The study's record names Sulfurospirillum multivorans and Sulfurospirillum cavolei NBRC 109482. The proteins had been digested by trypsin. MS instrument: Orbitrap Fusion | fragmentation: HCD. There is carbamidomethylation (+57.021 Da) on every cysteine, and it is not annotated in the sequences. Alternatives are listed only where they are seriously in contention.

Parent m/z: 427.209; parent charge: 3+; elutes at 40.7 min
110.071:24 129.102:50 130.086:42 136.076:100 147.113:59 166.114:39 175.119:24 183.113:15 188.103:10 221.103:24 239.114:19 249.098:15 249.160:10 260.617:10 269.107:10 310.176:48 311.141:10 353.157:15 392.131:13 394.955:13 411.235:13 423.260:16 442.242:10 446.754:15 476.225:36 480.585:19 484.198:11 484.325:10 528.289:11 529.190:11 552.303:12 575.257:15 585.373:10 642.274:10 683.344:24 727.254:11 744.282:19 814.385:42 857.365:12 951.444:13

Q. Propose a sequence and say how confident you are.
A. LNTHMMELYK
Posterior probability: 99%
Lower-ranked matches: n/a

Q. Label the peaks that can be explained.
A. {"136.076": "imm(Y)", "147.113": "y1", "129.102": "y1-H2O", "310.176": "y2", "130.086": "y1-NH3", "814.385": "y6", "476.225": "y7++", "221.103": "TH-H2O internal", "110.071": "imm(H)", "683.344": "y5", "239.114": "TH internal", "423.260": "y3", "575.257": "y9-NH3++", "353.157": "NTH internal", "392.131": "MME internal", "951.444": "y7", "857.365": "b7", "552.303": "y4", "529.190": "HMME internal", "484.198": "NTHM internal", "269.107": "HM internal"}